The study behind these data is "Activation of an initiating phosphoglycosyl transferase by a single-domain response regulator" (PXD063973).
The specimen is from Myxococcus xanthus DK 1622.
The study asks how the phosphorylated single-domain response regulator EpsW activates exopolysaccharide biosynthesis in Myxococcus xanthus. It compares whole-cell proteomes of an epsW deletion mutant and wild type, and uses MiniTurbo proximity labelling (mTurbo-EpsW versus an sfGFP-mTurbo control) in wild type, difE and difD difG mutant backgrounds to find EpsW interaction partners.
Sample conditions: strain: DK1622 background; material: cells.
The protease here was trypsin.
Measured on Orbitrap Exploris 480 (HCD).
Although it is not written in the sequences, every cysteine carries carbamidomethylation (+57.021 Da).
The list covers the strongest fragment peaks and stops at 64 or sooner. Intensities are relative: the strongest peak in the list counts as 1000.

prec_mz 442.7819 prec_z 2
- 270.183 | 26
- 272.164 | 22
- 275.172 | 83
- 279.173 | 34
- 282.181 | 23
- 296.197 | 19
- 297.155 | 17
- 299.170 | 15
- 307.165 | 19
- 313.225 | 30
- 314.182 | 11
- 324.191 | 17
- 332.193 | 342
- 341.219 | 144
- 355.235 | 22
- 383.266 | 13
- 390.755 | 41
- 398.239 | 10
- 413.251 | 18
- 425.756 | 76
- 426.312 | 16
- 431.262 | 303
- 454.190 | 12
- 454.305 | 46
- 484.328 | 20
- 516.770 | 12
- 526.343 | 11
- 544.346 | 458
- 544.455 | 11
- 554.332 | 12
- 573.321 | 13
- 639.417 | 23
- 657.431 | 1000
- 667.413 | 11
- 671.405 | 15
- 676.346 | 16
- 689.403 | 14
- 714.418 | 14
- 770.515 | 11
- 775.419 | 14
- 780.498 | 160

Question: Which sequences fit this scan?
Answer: NIILVGAGK (0.99)

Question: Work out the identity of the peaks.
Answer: 270.183 is LVG internal; 275.172 is y3; 313.225 is a3; 314.182 is y4-H2O; 324.191 is b3-NH3; 332.193 is y4; 341.219 is b3; 383.266 is ILVG internal; 431.262 is y5; 454.305 is b4; 544.346 is y6; 657.431 is y7; 770.515 is y8

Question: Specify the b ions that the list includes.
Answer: b3 and b4.

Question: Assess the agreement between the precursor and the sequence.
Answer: m/z calculated: 442.7818. Resulting error: +0.2 ppm.

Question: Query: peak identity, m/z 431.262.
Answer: That peak, m/z 431.262, is y5: the last 5 residues (VGAGK), charge 1+.

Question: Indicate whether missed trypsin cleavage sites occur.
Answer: No site was missed.